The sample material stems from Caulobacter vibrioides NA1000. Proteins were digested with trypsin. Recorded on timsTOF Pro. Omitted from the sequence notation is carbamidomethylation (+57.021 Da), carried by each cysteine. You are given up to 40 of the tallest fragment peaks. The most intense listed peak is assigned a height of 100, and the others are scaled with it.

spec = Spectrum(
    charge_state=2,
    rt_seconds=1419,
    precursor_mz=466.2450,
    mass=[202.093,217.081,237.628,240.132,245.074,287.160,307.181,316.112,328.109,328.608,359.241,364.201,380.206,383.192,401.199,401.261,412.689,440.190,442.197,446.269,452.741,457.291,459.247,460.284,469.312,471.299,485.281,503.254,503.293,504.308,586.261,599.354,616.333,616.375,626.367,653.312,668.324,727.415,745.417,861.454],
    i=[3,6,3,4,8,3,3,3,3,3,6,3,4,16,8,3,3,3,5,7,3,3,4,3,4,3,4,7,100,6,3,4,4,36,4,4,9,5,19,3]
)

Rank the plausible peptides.
ADEIGSIAR (confident)

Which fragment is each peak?
217.081 = int DE-CO | 245.074 = int DE | 316.112 = b3 | 359.241 = y3 | 446.269 = y4 | 485.281 = y5-H2O | 503.293 = y5 | 599.354 = y6-NH3 | 616.375 = y6 | 668.324 = b7-H2O | 727.415 = y7-H2O | 745.417 = y7

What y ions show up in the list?
y3, y4, y5, y6 and y7.

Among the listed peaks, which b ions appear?
b3.

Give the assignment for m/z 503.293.
That's y5 at m/z 503.293, in other words the last 5 residues (GSIAR), charge 1+.